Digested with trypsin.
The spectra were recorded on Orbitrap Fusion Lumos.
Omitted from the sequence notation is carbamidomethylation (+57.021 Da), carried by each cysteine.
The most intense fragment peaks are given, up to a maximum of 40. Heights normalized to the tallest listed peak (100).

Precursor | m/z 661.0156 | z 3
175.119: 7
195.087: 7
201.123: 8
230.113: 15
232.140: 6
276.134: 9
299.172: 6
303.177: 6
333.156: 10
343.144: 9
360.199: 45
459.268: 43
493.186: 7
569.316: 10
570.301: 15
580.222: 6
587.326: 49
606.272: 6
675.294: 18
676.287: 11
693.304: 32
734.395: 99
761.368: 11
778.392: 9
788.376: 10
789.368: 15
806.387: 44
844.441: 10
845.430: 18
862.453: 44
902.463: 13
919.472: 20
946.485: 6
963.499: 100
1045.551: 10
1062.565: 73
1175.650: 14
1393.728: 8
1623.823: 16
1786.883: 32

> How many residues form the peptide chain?
18 amino acid residues.

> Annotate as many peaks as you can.
175.119 is y1 +R | 232.140 is y2 +G | 303.177 is y3 +A | 360.199 is y4 +G | 459.268 is y5 +V | 587.326 is y6 +Q | 734.395 is y7 +F | 862.453 is y8 +Q | 963.499 is y9 +T | 1062.565 is y10 +V | 1175.650 is y11 +I | 201.123 is b2 +LS | 693.304 is b6 | 806.387 is b7 +L | 919.472 is b8 +I | 570.301 is y6-NH3 | 845.430 is y8-NH3 | 1045.551 is y10-NH3 | 343.144 is b3-H2O | 675.294 is b6-H2O | 788.376 is b7-H2O | 333.156 is a3 | 778.392 is a7 | 230.113 is int. TQ | 276.134 is int. QF | 299.172 is int. GQL | 493.186 is int. CFGQ

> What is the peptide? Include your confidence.
LSCFGQLIVTQFQVGAGR, 99%